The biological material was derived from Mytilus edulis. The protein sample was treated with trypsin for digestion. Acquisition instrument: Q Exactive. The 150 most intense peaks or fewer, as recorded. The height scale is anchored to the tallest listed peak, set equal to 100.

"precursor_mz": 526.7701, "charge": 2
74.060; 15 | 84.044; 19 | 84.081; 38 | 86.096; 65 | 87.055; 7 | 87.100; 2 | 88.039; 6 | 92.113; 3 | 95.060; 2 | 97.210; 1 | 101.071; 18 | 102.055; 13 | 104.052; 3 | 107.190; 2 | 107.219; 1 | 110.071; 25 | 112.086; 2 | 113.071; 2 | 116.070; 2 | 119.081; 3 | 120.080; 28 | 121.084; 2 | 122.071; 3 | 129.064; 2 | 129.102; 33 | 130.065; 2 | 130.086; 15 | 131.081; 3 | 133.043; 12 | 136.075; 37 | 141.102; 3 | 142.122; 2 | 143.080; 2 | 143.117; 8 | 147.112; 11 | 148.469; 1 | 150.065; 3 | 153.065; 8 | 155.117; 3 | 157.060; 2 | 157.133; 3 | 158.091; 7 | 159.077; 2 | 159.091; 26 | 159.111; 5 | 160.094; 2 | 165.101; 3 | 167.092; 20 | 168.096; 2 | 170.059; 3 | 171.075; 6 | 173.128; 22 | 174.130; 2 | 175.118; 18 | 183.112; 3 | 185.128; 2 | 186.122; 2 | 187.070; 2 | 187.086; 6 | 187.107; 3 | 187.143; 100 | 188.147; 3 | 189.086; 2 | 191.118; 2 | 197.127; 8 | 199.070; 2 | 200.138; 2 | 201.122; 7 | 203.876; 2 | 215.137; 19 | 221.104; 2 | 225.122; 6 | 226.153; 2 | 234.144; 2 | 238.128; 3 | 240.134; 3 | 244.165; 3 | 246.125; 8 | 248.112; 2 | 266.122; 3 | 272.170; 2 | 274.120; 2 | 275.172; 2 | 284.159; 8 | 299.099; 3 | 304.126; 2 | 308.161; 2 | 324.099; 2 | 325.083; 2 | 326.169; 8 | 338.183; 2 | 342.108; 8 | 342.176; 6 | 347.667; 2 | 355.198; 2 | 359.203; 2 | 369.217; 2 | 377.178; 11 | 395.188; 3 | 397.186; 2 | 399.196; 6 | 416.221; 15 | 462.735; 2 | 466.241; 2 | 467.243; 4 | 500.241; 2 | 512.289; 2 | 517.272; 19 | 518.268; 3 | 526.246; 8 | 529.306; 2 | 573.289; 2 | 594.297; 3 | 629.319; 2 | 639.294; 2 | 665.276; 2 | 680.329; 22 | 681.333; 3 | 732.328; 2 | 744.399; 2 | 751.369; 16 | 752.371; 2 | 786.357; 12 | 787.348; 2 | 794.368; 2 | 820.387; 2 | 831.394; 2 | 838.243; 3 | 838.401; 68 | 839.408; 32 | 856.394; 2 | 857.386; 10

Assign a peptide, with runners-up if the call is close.
TLSAYTGPSR
Probability correct: 0.99

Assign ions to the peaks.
[(187.143, "a2"), (838.401, "y8"), (86.096, "imm L/I"), (136.075, "imm Y"), (839.408, "y8 iso1"), (173.128, "int(LS-28)"), (680.329, "y6"), (517.272, "y5"), (215.137, "b2"), (175.118, "y1"), (751.369, "y7"), (416.221, "y4"), (74.060, "a1"), (197.127, "b2-18"), (284.159, "b3-18"), (201.122, "int(LS)"), (158.091, "y1-17"), (399.196, "y4-17"), (342.176, "y3-17"), (467.243, "y9-18^2"), (518.268, "b5-18"), (681.333, "y6 iso1"), (131.081, "int(SA-28)"), (188.147, "a2 iso1"), (183.112, "int(LS-18)"), (112.086, "imm R-17"), (159.077, "int(SA)"), (820.387, "y8-18"), (752.371, "y7 iso1"), (87.100, "imm L/I iso1"), (500.241, "y5-17"), (174.130, "int(LS-28) iso1"), (355.198, "b4-18"), (359.203, "y3")]

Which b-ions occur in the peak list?
b2.

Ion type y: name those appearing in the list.
y1, y3, y4, y5, y6, y7 and y8.

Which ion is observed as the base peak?
That peak, m/z 187.143, is a2: the first 2 residues (TL), charge 1+, minus CO.

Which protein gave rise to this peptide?
Metalloendopeptidase (MEDL_56685, A0A8S3UPJ3), residues 655 to 664.